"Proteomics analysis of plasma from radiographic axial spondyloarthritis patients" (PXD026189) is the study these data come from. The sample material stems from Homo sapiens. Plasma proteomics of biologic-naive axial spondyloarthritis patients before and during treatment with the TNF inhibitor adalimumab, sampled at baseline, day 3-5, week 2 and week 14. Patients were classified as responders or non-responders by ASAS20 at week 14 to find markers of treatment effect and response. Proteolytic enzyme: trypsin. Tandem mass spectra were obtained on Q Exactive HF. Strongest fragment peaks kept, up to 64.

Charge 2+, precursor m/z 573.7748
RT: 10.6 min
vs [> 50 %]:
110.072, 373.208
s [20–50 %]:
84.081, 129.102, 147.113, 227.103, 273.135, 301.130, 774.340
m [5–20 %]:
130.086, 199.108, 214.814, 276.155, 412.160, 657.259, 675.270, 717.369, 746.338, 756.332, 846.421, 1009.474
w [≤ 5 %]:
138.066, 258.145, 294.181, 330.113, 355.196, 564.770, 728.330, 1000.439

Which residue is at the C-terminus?
It is lysine (K).

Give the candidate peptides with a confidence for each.
* HYEGSTVPEK: confident

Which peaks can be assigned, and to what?
y1 (147.113); y2 (276.155); y3 (373.208); y7 (717.369); y8 (846.421); y9 (1009.474); b2 (301.130); b6 (675.270); b7 (774.340); b9 (1000.439); y1-18 (129.102); y1-17 (130.086); y2-18 (258.145); y3-18 (355.196); b3-18 (412.160); b6-18 (657.259); b7-18 (756.332); a2 (273.135); precursor-18^2 (564.770); internal PE-28 (199.108); internal PE (227.103); immonium K-17 (84.081); immonium H (110.072)

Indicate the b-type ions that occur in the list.
b2, b6, b7 and b9.

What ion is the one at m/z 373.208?
m/z 373.208 = y3; the last 3 residues (PEK), charge 1+.